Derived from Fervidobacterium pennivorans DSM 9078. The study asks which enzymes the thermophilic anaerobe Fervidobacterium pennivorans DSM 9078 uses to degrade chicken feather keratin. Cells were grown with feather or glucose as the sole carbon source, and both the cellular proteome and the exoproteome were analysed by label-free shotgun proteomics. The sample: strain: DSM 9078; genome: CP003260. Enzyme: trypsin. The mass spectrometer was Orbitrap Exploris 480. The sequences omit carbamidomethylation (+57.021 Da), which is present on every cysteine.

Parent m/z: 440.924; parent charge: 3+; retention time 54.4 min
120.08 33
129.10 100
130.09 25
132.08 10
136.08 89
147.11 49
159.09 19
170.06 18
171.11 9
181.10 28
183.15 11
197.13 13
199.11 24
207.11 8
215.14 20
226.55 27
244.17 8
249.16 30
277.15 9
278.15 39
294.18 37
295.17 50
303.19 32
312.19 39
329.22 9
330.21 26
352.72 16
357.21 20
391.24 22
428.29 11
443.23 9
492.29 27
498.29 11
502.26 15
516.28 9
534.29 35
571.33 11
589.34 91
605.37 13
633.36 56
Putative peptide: YLKEVVPTLMK - 99%
Modifications: none; Elemental formula: C62H105N13O16S; Calculated monoisotopic mass: 1319.7523 Da; Cleavages seen: 8 of 10; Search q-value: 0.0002; Organism: Fervidobacterium pennivorans; Measured neutral mass: 1319.750 Da; Order taken from the database: Y1-L2, K3-E4
Annotated peaks: 147.11 [y1], 278.15 [y2], 391.24 [y3], 492.29 [y4], 589.34 [y5], 295.17 [y5(2+)], 277.15 [b2], 534.29 [b4], 633.36 [b5], 129.10 [y1-H2O], 130.09 [y1-NH3], 571.33 [y5-H2O], 516.28 [b4-H2O], 249.16 [a2], 605.37 [a5], 171.11 [int(PT-CO)], 181.10 [int(PT-H2O)], 197.13 [int(VP)], 199.11 [int(PT)], 215.14 [int(TL)], 294.18 [int(PTL-H2O)], 312.19 [int(PTL)], 357.21 [int(KEV)], 443.23 [int(PTLM)], 136.08 [imm(Y)]